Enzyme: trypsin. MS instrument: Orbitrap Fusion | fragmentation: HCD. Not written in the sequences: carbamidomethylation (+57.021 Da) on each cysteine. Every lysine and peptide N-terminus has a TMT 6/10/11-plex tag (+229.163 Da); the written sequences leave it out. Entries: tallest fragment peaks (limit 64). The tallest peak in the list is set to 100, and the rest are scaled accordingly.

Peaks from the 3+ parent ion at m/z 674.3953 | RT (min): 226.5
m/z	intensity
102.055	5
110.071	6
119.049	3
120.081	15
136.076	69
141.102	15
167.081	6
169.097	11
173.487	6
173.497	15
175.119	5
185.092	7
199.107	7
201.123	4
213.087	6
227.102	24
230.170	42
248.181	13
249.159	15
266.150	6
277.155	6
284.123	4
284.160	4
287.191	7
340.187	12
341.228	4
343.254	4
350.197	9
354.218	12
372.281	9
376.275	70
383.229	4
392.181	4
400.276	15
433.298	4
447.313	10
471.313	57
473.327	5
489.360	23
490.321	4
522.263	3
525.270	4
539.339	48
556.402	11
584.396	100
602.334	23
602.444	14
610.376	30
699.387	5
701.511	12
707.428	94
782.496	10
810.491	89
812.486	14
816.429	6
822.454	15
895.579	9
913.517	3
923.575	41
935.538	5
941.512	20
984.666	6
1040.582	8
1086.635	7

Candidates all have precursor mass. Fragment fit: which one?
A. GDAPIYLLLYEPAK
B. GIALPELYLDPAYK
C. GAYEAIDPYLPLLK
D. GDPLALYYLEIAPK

GIALPELYLDPAYK, labeled B.

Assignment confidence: 0.99
Fragment matches: {"376.275": "y1", "539.339": "y2", "610.376": "y3", "707.428": "y4", "354.218": "y4(2+)", "822.454": "y5", "935.538": "y6", "287.191": "b1", "400.276": "b2", "471.313": "b3", "584.396": "b4", "810.491": "b6", "923.575": "b7", "1086.635": "b8", "372.281": "a2", "556.402": "a4", "782.496": "a6", "895.579": "a7", "141.102": "internal PA-CO", "169.097": "internal PA", "185.092": "internal DP-CO", "199.107": "internal PE-CO", "213.087": "internal DP", "227.102": "internal PE", "249.159": "internal LY-CO", "277.155": "internal LY", "284.123": "internal DPA", "340.187": "internal LPE", "392.181": "internal YLD", "102.055": "immonium E", "136.076": "immonium Y", "230.170": "intact tag"}